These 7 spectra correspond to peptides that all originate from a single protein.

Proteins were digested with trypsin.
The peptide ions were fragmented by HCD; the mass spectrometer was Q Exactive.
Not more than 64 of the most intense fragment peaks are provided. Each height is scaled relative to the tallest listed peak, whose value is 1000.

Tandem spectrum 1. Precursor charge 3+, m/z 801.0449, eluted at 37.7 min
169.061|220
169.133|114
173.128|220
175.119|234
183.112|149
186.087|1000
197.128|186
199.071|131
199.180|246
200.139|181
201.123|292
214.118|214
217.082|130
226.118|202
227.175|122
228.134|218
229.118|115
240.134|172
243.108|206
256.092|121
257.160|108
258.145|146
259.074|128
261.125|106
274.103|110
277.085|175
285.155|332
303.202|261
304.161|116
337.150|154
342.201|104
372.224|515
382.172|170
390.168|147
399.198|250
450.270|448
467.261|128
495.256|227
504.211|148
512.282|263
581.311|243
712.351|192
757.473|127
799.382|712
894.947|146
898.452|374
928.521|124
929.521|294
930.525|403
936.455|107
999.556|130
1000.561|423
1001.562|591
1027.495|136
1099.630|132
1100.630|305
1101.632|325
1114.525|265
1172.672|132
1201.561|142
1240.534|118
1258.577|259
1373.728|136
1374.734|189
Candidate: ANVNIEM(+15.99)INQGSSEVSMMFGVK [very high]
Peak labels: 303.20 (y3) | 450.27 (y4) | 581.31 (y5) | 712.35 (y6) | 799.38 (y7) | 898.45 (y8) | 1027.50 (y9) | 1114.53 (y10) | 1201.56 (y11) | 1258.58 (y12) | 186.09 (b2) | 285.16 (b3) | 399.20 (b4) | 512.28 (b5) | 169.06 (b2-NH3) | 382.17 (b4-NH3) | 495.26 (b5-NH3) | 257.16 (a3) | 390.17 (int IEM(+15.99)) | 504.21 (int NIEM(+15.99))

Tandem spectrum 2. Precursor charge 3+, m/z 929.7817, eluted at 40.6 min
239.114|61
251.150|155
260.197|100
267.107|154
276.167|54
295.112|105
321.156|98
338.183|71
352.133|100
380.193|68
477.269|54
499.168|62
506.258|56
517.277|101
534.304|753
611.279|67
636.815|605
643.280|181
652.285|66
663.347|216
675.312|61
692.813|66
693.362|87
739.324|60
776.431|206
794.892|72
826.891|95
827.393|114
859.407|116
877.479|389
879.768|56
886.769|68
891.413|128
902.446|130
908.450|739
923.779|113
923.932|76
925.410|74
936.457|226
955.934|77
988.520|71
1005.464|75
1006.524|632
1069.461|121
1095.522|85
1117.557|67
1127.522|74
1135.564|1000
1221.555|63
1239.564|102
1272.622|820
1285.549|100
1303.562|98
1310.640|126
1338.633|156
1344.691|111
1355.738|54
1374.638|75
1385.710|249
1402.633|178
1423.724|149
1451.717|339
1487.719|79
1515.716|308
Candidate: EM(+15.99)RELSYSGFSVLHEETLEPVYR [very high]
Peak labels: 338.18 (y2) | 534.30 (y4) | 663.35 (y5) | 776.43 (y6) | 877.48 (y7) | 1006.52 (y8) | 1135.56 (y9) | 1272.62 (y10) | 636.82 (y10^2) | 1385.71 (y11) | 693.36 (y11^2) | 886.77 (y22^3) | 675.31 (b5) | 925.41 (b7) | 1069.46 (b9) | 1303.56 (b11) | 652.29 (b11^2) | 1402.63 (b12) | 1515.72 (b13) | 826.89 (b14^2) | 891.41 (b15^2) | 955.93 (b16^2) | 1127.52 (b19^2) | 321.16 (y2-NH3) | 517.28 (y4-NH3) | 988.52 (y8-H2O) | 1117.56 (y9-H2O) | 1005.46 (b9-CH4SO) | 1239.56 (b11-CH4SO) | 1285.55 (b11-H2O) | 643.28 (b11-H2O^2) | 1338.63 (b12-CH4SO) | 692.81 (b12-H2O^2) | 1451.72 (b13-CH4SO) | 1374.64 (a12) | 1487.72 (a13) | 908.45 (p-CH4SO^3) | 923.78 (p-H2O^3) | 239.11 (int HE-CO) | 251.15 (int LH) | 267.11 (int HE) | 380.19 (int LHE) | 827.39 (b14^2 iso1)

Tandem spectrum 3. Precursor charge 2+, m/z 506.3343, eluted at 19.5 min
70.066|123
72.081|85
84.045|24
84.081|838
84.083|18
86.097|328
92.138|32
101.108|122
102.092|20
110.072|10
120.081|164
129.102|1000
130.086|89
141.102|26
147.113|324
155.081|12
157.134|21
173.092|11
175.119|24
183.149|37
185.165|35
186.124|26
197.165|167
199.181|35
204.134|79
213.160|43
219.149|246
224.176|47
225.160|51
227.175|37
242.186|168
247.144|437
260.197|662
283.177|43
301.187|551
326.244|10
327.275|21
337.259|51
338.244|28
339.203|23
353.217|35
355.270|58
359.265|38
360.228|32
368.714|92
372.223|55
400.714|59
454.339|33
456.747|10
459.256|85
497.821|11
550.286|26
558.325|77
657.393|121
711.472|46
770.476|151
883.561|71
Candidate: KLIVVSAPGK [very high]
Peak labels: 147.11 (y1) | 204.13 (y2) | 301.19 (y3) | 372.22 (y4) | 459.26 (y5) | 558.33 (y6) | 657.39 (y7) | 770.48 (y8) | 883.56 (y9) | 242.19 (b2) | 355.27 (b3) | 454.34 (b4) | 711.47 (b7) | 129.10 (y1-H2O) | 130.09 (y1-NH3) | 186.12 (y2-H2O) | 283.18 (y3-H2O) | 224.18 (b2-H2O) | 225.16 (b2-NH3) | 337.26 (b3-H2O) | 338.24 (b3-NH3) | 101.11 (a1) | 327.28 (a3) | 497.82 (p-NH3^2) | 326.24 (int LIV) | 70.07 (imm. P) | 72.08 (imm. V) | 84.08 (imm. K-NH3) | 86.10 (imm. L/I)

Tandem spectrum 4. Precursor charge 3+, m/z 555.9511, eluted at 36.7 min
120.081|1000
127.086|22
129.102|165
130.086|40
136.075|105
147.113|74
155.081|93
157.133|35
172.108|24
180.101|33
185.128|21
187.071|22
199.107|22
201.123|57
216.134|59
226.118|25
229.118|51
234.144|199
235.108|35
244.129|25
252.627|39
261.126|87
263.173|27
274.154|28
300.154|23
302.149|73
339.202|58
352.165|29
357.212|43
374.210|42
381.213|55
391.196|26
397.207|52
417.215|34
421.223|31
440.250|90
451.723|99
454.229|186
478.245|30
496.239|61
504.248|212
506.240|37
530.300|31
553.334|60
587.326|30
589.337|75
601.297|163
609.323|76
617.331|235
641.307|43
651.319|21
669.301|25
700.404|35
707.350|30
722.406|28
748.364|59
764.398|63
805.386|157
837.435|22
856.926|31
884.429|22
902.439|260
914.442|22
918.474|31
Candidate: DKIM(+15.99)IFPGFFGYSK [very high]
Peak labels: 147.11 (y1) | 234.14 (y2) | 397.21 (y3) | 199.11 (y3^2) | 454.23 (y4) | 601.30 (y5) | 748.36 (y6) | 805.39 (y7) | 902.44 (y8) | 451.72 (y8^2) | 244.13 (b2) | 357.21 (b3) | 504.25 (b4) | 252.63 (b4^2) | 617.33 (b5) | 764.40 (b6) | 918.47 (b8) | 129.10 (y1-H2O) | 130.09 (y1-NH3) | 884.43 (y8-H2O) | 226.12 (b2-H2O) | 339.20 (b3-H2O) | 440.25 (b4-CH4SO) | 553.33 (b5-CH4SO) | 700.40 (b6-CH4SO) | 216.13 (a2) | 589.34 (a5) | 127.09 (int PG-CO) | 155.08 (int PG) | 261.13 (int IM(+15.99)) | 302.15 (int FPG) | 352.17 (int GFF) | 374.21 (int IM(+15.99)I) | 506.24 (int PGFFG) | 669.30 (int PGFFGY) | 120.08 (imm. F) | 136.08 (imm. Y)

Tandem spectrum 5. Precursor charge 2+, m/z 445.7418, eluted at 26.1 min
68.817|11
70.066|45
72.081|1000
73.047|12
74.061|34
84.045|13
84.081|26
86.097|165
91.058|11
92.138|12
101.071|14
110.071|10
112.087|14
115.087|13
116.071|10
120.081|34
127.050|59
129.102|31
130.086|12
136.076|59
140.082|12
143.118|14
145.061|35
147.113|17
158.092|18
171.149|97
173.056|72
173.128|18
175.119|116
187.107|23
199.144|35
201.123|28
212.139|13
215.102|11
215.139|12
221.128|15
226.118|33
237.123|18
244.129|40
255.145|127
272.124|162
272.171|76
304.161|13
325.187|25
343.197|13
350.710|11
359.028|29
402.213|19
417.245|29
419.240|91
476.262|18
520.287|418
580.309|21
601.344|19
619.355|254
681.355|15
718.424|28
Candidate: GDVVTFPR [very high]
Peak labels: 175.12 (y1) | 272.17 (y2) | 419.24 (y3) | 520.29 (y4) | 619.36 (y5) | 718.42 (y6) | 173.06 (b2) | 272.12 (b3) | 158.09 (y1-NH3) | 255.15 (y2-NH3) | 402.21 (y3-NH3) | 601.34 (y5-H2O) | 350.71 (y6-H2O^2) | 145.06 (a2) | 244.13 (a3) | 171.15 (int VV-CO) | 173.13 (int VT-CO) | 187.11 (int DV-CO) | 199.14 (int VV) | 201.12 (int VT) | 215.10 (int DV) | 70.07 (imm. P) | 72.08 (imm. V) | 74.06 (imm. T) | 112.09 (imm. R-NH3) | 120.08 (imm. F)

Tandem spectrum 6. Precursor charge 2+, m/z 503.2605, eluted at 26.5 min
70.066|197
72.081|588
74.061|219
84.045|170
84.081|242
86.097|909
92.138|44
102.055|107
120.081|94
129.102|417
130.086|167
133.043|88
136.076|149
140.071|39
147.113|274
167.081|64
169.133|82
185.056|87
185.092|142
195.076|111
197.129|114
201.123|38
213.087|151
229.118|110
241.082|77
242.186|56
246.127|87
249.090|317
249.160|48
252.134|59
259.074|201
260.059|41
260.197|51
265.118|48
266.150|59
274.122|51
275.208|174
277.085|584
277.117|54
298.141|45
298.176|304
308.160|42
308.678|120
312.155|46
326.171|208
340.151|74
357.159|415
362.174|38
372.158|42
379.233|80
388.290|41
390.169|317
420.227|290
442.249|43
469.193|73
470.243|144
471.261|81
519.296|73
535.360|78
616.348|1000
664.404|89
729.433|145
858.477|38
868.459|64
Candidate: M(+15.99)EIPVC(+57.02)IK [very high]
Peak labels: 147.11 (y1) | 260.20 (y2) | 420.23 (y3) | 519.30 (y4) | 616.35 (y5) | 308.68 (y5^2) | 729.43 (y6) | 858.48 (y7) | 277.09 (b2) | 390.17 (b3) | 129.10 (y1-H2O) | 130.09 (y1-NH3) | 242.19 (y2-H2O) | 213.09 (b2-CH4SO) | 259.07 (b2-H2O) | 326.17 (b3-CH4SO) | 372.16 (b3-H2O) | 249.09 (a2) | 362.17 (a3) | 471.26 (p-CH4SO^2) | 169.13 (int PV-CO) | 197.13 (int PV) | 246.13 (int C(+57.02)I-CO) | 274.12 (int C(+57.02)I) | 357.16 (int PVC(+57.02)) | 470.24 (int IPVC(+57.02)) | 70.07 (imm. P) | 72.08 (imm. V) | 84.05 (imm. E-H2O) | 84.08 (imm. K-NH3) | 86.10 (imm. L/I) | 102.06 (imm. E) | 133.04 (imm. C(cam))

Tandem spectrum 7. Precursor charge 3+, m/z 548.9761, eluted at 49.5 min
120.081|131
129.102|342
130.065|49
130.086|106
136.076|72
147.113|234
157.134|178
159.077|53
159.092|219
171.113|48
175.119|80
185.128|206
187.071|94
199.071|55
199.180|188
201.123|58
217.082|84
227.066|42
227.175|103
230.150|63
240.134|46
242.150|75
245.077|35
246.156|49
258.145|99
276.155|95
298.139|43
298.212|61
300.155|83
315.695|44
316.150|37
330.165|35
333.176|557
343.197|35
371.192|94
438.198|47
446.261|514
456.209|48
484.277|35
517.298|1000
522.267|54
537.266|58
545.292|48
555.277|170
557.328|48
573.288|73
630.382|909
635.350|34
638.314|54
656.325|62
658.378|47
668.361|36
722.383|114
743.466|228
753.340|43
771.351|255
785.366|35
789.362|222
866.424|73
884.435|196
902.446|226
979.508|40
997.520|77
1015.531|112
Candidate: EDTKVTDLLIALGEK [very high]
Peak labels: 147.11 (y1) | 276.16 (y2) | 333.18 (y3) | 446.26 (y4) | 517.30 (y5) | 630.38 (y6) | 315.70 (y6^2) | 743.47 (y7) | 245.08 (b2) | 573.29 (b5) | 789.36 (b7) | 902.45 (b8) | 1015.53 (b9) | 129.10 (y1-H2O) | 130.09 (y1-NH3) | 258.15 (y2-H2O) | 316.15 (y3-NH3) | 227.07 (b2-H2O) | 456.21 (b4-H2O) | 555.28 (b5-H2O) | 656.33 (b6-H2O) | 771.35 (b7-H2O) | 884.44 (b8-H2O) | 997.52 (b9-H2O) | 217.08 (a2) | 545.29 (a5) | 157.13 (int IA-CO) | 159.08 (int GE-CO) | 171.11 (int LG) | 185.13 (int IA) | 187.07 (int GE) | 199.18 (int LL-CO) | 201.12 (int VT) | 227.18 (int LL) | 230.15 (int TK) | 242.15 (int ALG) | 298.21 (int LIA) | 300.16 (int LGE) | 330.17 (int TDL) | 371.19 (int ALGE)

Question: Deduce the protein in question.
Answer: Aspartokinase (Cthe_1375, A3DF78, Acetivibrio thermocellus).

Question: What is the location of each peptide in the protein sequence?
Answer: KLIVVSAPGK (31-40), EDTKVTDLLIALGEK (44-58), DKIMIFPGFFGYSK (174-187), GDVVTFPR (189-196), EMRELSYSGFSVLHEETLEPVYR (245-267), MEIPVCIK (268-275), ANVNIEMINQGSSEVSMMFGVK (411-432).

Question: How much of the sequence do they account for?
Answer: 100 of the 449 residues, or 22%.